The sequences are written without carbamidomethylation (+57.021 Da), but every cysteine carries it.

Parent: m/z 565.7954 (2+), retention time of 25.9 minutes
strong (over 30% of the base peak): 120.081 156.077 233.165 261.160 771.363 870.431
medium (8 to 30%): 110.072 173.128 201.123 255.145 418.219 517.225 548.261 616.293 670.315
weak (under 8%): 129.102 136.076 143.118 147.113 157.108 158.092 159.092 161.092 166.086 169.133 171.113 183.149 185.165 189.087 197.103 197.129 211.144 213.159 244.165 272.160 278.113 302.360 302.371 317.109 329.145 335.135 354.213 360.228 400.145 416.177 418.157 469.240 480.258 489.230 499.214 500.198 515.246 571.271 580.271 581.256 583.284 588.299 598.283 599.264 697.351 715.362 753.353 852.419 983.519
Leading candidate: FLVTSNDVVH (99%)
Molecular formula: C51H79N13O16
Theoretical neutral mass: 1129.5768 Da
Mass error: -0.5 ppm
Matched intensity: 74%
Backbone bonds with an ion: 9 of 9
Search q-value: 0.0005
Measured neutral mass: 1129.576 Da
Matched peaks:
110.072,Imm-H
120.081,Imm-F
156.077,y1
161.092,int TS-CO
173.128,int VT-CO
185.165,int LV-CO
189.087,int TS
201.123,int VT
213.159,int LV
233.165,a2
255.145,y2
261.160,b2
317.109,int SND
329.145,int NDV
354.213,y3
360.228,b3
416.177,int SNDV
418.157,int TSND
469.240,y4
583.284,y5
670.315,y6
753.353,y7-H2O
771.363,y7
852.419,y8-H2O
870.431,y8
983.519,y9

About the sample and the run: Taxonomy: Legionella pneumophila. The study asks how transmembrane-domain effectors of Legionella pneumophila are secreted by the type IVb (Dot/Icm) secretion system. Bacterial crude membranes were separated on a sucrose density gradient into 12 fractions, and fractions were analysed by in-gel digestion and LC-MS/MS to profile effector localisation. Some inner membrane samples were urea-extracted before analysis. The digestion used trypsin. The mass spectrometer used was Q Exactive, with HCD as the fragmentation method.